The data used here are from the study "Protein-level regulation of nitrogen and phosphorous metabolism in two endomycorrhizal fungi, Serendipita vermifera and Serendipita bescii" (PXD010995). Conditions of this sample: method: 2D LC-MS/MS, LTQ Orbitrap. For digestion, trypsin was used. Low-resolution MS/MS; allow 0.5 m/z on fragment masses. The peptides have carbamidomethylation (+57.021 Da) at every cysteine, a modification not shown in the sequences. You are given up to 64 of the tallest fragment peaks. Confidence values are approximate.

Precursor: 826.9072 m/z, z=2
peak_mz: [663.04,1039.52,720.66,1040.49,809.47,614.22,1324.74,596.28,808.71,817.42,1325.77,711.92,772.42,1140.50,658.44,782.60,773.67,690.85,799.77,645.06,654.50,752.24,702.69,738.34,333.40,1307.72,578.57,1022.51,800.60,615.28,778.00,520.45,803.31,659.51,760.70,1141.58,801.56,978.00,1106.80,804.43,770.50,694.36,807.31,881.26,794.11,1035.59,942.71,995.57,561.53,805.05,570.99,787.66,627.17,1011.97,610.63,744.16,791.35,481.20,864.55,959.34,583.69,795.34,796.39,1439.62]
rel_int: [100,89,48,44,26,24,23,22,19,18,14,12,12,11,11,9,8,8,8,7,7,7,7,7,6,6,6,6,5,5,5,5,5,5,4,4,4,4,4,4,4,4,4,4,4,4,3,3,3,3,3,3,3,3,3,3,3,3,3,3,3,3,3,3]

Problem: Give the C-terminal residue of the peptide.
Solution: The residue is lysine (K).

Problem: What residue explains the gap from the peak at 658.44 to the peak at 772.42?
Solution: Delta = 113.98; match: asparagine (N) (residue mass 114.04).

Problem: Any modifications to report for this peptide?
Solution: No, nothing to report.

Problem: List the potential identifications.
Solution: NVDPSTPGLNGPGNWK, 0.99

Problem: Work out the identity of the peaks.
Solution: y(2) = 333.40, y(10) 2+ = 520.45, y(11) 2+ = 570.99, b(6)-H2O = 596.28, b(6) = 614.22, b(6) isotope = 615.28, y(6) = 658.44, y(6) isotope = 659.51, y(13) 2+ = 663.04, b(7)-NH3 = 694.36, y(14) 2+ = 720.66, y(7) = 772.42, b(9)-NH3 = 864.55, y(9) = 942.71, b(10) = 995.57, y(10)-NH3 = 1022.51, b(11)-NH3 = 1035.59, y(10) = 1039.52, y(10) isotope = 1040.49, y(11) = 1140.50, y(11) isotope = 1141.58, y(13)-NH3 = 1307.72, y(13) = 1324.74, y(13) isotope = 1325.77, y(14) = 1439.62

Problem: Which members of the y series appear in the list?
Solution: y2, y6, y7, y9, y10, y11, y13 and y14.

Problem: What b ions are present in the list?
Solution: b6 and b10.